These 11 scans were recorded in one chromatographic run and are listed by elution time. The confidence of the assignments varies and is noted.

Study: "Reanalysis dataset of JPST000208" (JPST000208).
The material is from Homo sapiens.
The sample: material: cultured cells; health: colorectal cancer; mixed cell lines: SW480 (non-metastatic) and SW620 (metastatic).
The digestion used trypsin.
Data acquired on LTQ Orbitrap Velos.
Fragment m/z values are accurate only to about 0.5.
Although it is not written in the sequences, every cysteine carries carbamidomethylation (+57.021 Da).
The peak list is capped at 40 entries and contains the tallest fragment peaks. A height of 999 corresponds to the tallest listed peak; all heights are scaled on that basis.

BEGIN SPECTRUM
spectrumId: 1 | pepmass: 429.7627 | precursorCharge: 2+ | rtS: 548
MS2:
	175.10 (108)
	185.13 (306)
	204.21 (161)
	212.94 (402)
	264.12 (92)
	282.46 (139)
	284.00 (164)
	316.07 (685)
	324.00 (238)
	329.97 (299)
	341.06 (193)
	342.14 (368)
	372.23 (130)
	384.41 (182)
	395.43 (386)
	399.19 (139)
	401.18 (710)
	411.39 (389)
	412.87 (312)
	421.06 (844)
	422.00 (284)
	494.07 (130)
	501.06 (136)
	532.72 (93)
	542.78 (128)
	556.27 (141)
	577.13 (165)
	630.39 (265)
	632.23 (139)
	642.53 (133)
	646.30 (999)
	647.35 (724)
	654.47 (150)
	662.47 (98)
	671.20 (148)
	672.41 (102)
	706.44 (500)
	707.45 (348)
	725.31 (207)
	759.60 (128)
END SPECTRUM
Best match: unassigned

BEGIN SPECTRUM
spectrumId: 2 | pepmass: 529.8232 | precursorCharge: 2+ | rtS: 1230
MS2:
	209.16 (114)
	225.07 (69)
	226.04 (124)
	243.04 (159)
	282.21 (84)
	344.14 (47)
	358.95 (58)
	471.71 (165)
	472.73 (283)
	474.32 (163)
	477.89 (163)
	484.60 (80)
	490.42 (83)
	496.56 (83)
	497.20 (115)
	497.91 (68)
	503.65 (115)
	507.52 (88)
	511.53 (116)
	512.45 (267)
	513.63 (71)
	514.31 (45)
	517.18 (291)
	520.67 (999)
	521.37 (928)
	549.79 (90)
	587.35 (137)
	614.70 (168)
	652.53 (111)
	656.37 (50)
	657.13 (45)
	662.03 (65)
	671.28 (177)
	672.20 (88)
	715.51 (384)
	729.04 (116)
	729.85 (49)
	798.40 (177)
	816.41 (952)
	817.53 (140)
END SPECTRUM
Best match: NKTQISLVR (prob. 0.99)
Modifications: none
Calculated mass: 1057.6244 Da
Organism: Homo sapiens
Fragment annotation: y4 = 474.32 | y5 = 587.35 | y6 = 715.51 | y7 = 816.41 | y8++ = 472.73 | b2 = 243.04 | b3 = 344.14 | y7-H2O = 798.40 | b2-H2O = 225.07 | b2-NH3 = 226.04 | parent-H2O++ = 520.67 | y7 isotope = 817.53

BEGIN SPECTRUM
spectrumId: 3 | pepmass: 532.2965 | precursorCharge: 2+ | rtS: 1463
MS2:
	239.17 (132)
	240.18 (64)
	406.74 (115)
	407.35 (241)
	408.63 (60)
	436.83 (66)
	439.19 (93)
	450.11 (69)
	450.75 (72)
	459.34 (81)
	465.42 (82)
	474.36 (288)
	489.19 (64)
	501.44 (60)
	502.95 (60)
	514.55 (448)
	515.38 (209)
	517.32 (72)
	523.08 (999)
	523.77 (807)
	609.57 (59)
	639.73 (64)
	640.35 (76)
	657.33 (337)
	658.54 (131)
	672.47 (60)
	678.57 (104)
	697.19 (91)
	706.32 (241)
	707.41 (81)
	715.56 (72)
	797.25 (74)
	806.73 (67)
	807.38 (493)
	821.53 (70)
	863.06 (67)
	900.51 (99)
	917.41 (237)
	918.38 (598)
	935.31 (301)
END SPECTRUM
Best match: KQTPSDFLK (prob. 0.95)
Modifications: none
Calculated mass: 1062.5710 Da
Organism: Homo sapiens
Fragment annotation: y3 = 407.35 | y6 = 706.32 | y7 = 807.38 | y8 = 935.31 | b6 = 657.33 | b8 = 917.41 | y8-NH3 = 918.38 | b2-H2O = 239.17 | b6-NH3 = 640.35 | b8++ or y8-H2O++ = 459.34 | parent-H2O++ = 523.08 | y6 isotope = 707.41

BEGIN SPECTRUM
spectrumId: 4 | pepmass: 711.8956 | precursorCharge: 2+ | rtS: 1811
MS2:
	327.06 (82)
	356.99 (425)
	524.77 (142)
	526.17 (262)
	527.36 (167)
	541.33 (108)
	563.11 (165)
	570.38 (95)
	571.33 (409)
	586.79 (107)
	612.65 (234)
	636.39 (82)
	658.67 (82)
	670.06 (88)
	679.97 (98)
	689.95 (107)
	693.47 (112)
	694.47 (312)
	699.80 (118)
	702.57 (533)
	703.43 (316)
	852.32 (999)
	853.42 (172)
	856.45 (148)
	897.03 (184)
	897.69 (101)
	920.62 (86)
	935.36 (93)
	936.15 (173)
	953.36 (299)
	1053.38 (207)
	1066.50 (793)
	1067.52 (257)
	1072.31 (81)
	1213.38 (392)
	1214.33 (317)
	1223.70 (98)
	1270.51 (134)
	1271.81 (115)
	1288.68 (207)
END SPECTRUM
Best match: none found

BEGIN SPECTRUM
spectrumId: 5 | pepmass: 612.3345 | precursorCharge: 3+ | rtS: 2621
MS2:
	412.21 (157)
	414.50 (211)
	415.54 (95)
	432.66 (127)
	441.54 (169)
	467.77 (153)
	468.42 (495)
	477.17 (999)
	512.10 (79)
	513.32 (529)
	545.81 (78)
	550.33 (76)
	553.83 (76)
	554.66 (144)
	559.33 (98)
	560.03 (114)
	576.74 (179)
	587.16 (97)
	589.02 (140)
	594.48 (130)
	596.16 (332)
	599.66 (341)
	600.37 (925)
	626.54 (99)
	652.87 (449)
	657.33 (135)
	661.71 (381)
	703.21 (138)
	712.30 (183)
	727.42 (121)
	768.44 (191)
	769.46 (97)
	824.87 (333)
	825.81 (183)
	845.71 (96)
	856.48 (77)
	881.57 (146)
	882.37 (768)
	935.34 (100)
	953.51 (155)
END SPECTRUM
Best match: unassigned

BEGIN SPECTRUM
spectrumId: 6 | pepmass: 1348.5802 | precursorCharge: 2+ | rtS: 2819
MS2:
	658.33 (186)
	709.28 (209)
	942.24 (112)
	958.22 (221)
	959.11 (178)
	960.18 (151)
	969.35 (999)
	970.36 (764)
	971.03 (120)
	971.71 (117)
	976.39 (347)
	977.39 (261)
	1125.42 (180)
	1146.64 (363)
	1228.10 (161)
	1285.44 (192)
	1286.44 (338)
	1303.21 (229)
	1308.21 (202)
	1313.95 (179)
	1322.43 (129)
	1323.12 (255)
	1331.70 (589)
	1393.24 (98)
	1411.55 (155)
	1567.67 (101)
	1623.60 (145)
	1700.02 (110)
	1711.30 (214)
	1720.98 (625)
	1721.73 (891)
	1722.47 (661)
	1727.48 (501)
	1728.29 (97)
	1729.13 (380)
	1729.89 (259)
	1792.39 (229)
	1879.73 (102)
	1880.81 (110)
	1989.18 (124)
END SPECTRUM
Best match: NQYHDCSAPGPLACGVPYTCCIR (prob. 0.90)
Modifications: only the fixed ones
Calculated mass: 2695.1400 Da
Organism: Homo sapiens
Fragment annotation: y5 = 709.28 | y7 = 969.35 | y9 = 1125.42 | y10 = 1285.44 | y14 = 1623.60 | y15 = 1720.98 | b5 = 658.33 | b8 = 976.39 | b13 = 1411.55 | b16 = 1727.48 | b8-H2O = 958.22 | b12-H2O = 1322.43 | y7 isotope = 970.36 | b8 isotope = 977.39 | b16 isotope = 1728.29

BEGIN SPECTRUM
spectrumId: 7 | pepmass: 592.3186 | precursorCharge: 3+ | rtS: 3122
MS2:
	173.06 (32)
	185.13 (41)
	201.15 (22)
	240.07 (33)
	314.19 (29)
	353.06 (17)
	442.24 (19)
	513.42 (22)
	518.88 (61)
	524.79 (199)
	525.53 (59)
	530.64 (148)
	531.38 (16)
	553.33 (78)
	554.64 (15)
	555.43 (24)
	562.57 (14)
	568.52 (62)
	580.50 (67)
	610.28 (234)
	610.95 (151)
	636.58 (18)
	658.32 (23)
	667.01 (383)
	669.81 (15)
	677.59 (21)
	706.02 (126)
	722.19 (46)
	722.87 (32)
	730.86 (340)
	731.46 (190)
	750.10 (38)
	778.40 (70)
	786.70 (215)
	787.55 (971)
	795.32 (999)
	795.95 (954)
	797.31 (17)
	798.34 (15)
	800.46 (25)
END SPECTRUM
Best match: no confident match

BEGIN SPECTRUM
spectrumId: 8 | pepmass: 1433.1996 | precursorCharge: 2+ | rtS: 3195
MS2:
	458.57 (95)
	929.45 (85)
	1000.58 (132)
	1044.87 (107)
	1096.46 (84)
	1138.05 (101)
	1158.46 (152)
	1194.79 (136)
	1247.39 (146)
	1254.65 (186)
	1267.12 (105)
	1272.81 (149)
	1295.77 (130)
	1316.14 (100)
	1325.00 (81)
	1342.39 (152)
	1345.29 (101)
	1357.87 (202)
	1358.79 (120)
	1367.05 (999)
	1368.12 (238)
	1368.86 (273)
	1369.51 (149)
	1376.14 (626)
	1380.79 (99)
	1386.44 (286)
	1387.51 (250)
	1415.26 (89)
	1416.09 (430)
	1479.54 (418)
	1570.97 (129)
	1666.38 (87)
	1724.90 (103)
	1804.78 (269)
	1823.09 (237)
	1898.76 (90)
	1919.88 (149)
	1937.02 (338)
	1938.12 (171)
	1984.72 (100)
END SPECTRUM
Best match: DQKLSELDDRADALQAGASQFETSAAK (prob. 0.90)
Modifications: none
Calculated mass: 2864.3788 Da
Fragment annotation: y11 = 1096.46 | y13 = 1295.77 | y15 = 1479.54 | y19 = 1937.02 | y26++ = 1376.14 | b8 = 929.45 | b12 = 1386.44 | b14 = 1570.97 | b25++ = 1325.00 | y19-NH3 = 1919.88 | y26-H2O++ = 1367.05 | b11-NH3 = 1254.65 | b12-H2O = 1368.86 | b12-NH3 = 1369.51 | b12 isotope = 1387.51 | y19 isotope = 1938.12

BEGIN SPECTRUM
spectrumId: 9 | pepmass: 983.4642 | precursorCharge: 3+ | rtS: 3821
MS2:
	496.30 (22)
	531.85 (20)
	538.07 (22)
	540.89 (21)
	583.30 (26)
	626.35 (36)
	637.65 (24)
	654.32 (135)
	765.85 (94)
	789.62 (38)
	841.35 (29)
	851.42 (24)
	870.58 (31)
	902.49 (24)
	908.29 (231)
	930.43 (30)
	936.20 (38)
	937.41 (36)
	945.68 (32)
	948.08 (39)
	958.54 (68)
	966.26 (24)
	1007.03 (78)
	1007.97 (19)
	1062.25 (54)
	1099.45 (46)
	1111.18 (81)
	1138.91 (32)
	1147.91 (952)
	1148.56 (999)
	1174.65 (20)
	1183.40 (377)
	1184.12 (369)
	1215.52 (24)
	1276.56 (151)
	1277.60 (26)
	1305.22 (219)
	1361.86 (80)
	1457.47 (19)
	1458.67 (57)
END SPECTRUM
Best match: LLLGWAPGQPFSSCCPDTGKTQDEGAR (prob. 0.90)
Modifications: only the fixed ones
Calculated mass: 2947.3593 Da
Organism: Homo sapiens
Fragment annotation: y12++ = 637.65 | y15++ = 841.35 | y17++ = 958.54 | y18++ = 1007.03 | y20++ = 1099.45 | y21++ = 1147.91 | y21+++ = 765.85 | y22++ = 1183.40 | y23++ = 1276.56 | y23+++ = 851.42 | y24++ = 1305.22 | y26+++ = 945.68 | b5 = 583.30 | b6 = 654.32 | b9 = 936.20 | y21-H2O++ = 1138.91 | a9 or y25+++ = 908.29

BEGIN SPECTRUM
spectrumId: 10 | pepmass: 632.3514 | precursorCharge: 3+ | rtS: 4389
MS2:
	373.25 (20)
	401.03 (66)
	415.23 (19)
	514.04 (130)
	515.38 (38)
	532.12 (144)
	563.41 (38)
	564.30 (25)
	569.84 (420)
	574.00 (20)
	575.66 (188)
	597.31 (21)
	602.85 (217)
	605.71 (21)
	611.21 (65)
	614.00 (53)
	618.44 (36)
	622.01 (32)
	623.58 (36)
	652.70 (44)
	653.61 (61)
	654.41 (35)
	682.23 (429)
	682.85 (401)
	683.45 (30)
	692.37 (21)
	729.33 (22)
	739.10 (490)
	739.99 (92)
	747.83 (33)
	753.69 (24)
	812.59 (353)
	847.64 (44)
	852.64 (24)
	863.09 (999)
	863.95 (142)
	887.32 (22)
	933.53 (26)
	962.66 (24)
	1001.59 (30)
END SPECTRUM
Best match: no reliable match

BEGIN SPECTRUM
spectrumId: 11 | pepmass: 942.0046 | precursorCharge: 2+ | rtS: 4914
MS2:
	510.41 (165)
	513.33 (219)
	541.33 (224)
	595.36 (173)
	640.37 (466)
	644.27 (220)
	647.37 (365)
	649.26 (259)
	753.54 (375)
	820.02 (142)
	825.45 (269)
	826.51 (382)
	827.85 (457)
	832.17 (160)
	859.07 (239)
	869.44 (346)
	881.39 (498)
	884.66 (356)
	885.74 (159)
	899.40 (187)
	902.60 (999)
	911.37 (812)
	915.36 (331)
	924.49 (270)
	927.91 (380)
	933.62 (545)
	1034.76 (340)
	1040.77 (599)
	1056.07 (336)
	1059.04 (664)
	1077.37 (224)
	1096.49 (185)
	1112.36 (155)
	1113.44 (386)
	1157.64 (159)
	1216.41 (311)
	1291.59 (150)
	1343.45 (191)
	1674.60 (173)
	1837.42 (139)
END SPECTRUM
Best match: DLPVTEAVFSALVTGHAR (prob. 0.90)
Modifications: none
Calculated mass: 1881.9949 Da
Organism: Homo sapiens
Fragment annotation: y5 = 541.33 | y6 = 640.37 | y7 = 753.54 | y9 = 911.37 | y11 = 1157.64 | y16++ = 827.85 | y17++ = 884.66 | b8 = 825.45